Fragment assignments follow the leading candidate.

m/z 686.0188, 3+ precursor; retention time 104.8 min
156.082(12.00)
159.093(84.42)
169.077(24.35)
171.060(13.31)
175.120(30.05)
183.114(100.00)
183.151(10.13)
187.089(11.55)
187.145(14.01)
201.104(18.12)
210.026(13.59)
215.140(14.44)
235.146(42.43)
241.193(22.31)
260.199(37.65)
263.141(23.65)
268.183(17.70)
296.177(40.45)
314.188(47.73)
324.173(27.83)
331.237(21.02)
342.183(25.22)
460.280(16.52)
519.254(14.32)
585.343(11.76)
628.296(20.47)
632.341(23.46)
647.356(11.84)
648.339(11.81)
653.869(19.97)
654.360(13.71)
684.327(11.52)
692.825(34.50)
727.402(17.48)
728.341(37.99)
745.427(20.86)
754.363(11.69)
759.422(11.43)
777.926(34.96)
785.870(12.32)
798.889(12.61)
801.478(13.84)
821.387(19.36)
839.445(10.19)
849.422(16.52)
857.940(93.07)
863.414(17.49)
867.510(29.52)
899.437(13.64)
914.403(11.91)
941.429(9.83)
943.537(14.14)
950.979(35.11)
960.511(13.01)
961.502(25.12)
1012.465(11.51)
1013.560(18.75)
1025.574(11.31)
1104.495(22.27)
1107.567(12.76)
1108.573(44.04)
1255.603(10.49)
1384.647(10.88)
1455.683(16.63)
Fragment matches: y2 = 260.199; y3 = 331.237; y4 = 460.280; y7 = 801.478; y9 = 1013.560; y11^2 = 653.869; y12^2 = 727.402; y13^2 = 777.926; y14^2 = 857.940; y15^2 = 950.979; b2 = 342.183; b9^2 = 628.296; b12^2 = 798.889; b13^2 = 863.414; y14-NH3^2 = 849.422; b2-H2O = 324.173; a2 = 314.188; immonium W = 159.093
Candidates:
  [Acetyl]-LWC[Carbamidomethyl]TFHRPDLVEEAIK, leaning, 80%
Measured neutral mass: 2055.035 Da

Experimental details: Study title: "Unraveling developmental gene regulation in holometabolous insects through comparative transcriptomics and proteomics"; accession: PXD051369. The origin of the sample is Bombyx mori. Sample conditions: material: whole animal; time: egg, freshly laid (white); stage: egg. enzyme=trypsin. Fragment spectra were generated by HCD and measured on Orbitrap Exploris 480.